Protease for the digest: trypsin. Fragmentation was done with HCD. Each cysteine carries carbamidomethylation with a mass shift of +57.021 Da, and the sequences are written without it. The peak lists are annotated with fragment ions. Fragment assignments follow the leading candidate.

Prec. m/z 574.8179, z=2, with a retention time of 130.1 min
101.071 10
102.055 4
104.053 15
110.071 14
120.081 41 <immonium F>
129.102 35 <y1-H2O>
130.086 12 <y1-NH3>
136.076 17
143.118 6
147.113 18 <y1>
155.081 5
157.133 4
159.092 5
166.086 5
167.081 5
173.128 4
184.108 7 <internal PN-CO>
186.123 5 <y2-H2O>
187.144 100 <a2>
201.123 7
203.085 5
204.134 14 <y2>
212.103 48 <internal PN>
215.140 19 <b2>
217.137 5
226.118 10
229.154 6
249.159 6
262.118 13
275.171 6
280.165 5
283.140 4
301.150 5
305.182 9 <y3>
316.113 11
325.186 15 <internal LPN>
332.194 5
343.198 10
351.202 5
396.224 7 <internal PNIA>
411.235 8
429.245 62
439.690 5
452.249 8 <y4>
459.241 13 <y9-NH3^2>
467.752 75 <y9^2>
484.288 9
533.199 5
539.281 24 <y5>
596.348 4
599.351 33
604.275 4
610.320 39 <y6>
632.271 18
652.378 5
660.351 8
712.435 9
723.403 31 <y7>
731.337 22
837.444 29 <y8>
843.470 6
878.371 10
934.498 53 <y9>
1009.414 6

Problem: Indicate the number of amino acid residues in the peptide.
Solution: The peptide has 11 residues.

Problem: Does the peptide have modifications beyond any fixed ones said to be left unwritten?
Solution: No reportable modification.

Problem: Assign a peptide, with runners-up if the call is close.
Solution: TLPNIASFTGK
Estimated probability: 0.99

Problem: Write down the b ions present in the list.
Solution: b2.

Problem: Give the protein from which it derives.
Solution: Leucine--tRNA ligase, mitochondrial (LARS2, Q15031), residues 480 to 490.